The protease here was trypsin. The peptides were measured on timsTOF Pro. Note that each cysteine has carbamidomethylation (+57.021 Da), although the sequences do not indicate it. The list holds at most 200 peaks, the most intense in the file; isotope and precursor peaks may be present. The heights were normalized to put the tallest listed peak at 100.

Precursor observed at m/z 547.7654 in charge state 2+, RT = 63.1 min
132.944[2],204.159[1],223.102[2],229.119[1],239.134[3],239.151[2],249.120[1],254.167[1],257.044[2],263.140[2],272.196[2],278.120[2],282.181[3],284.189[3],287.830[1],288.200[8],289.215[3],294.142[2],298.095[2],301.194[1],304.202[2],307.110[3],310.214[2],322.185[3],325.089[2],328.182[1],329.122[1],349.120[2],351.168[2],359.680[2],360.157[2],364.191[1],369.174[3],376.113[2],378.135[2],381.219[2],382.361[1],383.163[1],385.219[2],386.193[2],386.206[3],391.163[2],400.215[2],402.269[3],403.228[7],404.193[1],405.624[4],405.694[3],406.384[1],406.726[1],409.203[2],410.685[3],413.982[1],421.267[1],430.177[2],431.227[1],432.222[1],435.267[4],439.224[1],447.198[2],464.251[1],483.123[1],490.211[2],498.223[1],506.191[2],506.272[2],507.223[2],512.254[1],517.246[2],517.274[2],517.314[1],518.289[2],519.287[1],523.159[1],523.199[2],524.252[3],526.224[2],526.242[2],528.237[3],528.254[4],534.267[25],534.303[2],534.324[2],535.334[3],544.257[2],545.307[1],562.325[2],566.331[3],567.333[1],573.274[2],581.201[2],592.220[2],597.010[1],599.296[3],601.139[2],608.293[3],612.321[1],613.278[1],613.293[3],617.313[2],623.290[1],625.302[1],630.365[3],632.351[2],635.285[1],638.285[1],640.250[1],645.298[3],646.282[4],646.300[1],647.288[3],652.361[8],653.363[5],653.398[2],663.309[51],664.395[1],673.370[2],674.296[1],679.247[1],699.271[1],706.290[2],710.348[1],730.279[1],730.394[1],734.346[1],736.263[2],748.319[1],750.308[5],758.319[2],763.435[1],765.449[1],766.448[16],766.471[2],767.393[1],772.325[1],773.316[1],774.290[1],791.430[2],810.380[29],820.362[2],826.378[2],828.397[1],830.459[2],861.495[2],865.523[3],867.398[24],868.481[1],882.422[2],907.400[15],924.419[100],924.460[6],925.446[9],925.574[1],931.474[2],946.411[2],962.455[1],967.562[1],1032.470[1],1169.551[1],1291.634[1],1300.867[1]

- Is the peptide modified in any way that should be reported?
  Nope.

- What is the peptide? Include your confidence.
    GLGGFEMDLR - very strong

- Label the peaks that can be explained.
  229.119 is int(DL), 288.200 is y2+, 360.157 is int(MDL), 376.113 is int(EMD), 385.219 is y3-H2O+, 403.228 is y3+, 405.694 is y6++, 432.222 is b5+, 517.246 is y4-NH3+, 534.267 is y4+, 645.298 is y5-H2O+, 646.282 is y5-NH3+, 646.300 is y5-H2O+ 13C, 647.288 is y5-NH3+ 13C, 663.309 is y5+, 674.296 is b7-H2O+, 810.380 is y6+, 867.398 is y7+, 907.400 is y8-NH3+, 924.419 is y8+

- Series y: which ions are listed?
  y2, y3, y4, y5, y6, y7 and y8.